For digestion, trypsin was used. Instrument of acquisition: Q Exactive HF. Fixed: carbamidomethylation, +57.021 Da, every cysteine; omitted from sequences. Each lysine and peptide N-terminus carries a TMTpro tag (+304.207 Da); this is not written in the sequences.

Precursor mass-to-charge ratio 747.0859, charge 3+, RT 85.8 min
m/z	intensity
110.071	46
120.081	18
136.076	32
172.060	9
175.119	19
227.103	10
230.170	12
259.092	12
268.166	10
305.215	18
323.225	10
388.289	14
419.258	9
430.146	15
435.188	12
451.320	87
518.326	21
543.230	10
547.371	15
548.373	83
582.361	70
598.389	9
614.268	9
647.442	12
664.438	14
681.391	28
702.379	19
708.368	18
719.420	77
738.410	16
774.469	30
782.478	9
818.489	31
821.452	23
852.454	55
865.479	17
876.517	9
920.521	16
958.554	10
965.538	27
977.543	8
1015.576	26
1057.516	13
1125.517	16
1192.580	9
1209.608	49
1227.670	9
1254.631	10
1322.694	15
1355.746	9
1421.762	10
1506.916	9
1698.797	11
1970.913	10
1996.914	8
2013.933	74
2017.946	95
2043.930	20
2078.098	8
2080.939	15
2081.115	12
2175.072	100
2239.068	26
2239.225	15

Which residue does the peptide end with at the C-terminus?
It is lysine (K).

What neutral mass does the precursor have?
It is 2238.236 Da, since (m/z − 1.00728) × 3 gives that value.

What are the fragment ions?
110.071 immonium H, 136.076 immonium Y, 305.215 intact tag, 419.258 b1, 451.320 y1, 518.326 b2, 582.361 y2, 681.391 b3, 719.420 y3, 738.410 b4, 818.489 y4, 852.454 b5, 965.538 b6, 1192.580 b8-NH3, 1209.608 b8, 1322.694 b9, 1421.762 b10

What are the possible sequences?
NVYGNIEDLVVHMK
P(correct): 99%

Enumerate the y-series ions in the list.
y1, y2, y3 and y4.

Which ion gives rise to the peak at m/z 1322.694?
The ion observed at m/z 1322.694 is b9. It represents the first 9 residues (NVYGNIEDL), charge 1+.

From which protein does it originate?
Alkyldihydroxyacetonephosphate synthase, peroxisomal (Agps, Q9EQR2), residues 310 to 323.

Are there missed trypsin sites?
No, none.